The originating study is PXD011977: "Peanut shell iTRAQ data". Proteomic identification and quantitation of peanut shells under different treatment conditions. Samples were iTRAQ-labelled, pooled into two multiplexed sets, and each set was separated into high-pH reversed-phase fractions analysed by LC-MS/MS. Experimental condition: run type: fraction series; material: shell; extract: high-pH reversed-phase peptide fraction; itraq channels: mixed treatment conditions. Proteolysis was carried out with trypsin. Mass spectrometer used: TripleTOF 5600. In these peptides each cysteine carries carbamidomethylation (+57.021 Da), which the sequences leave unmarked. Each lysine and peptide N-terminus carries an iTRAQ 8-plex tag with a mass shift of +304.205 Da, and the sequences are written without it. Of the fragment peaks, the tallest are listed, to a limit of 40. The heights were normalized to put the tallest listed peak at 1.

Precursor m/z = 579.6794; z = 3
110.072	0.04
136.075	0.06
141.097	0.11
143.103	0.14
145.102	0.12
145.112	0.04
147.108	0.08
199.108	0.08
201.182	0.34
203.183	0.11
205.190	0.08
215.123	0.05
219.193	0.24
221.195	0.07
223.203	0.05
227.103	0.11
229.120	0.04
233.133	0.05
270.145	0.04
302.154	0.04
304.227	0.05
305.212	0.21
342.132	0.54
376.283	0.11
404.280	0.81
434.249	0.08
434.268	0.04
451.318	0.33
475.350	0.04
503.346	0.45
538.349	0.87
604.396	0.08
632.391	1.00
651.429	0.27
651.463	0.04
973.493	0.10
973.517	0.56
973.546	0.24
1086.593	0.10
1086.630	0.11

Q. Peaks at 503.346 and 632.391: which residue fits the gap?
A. A difference of 129.045 is observed; it matches glutamate (E), residue mass 129.043.

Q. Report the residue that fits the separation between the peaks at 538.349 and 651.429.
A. The residue mass of leucine or isoleucine (L/I) is 113.084, which matches the gap of 113.080.

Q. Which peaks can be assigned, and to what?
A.
451.32  y1 +K
538.35  y2 +S
651.43  y3 +I
404.28  b1 +V
503.35  b2 +V
632.39  b3 +E
973.52  b6 +PED
1086.59  b7 +I
376.28  a1
475.35  a2
604.40  a3
199.11  int. EP-CO
227.10  int. EP
305.21  tag ion

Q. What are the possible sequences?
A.
1) VVEPEDIISK: 0.99

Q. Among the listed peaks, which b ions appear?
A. b1, b2, b3, b6 and b7.

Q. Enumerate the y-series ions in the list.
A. y1, y2 and y3.

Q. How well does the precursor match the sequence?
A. Error -1.0 ppm vs. calculated m/z 579.6800.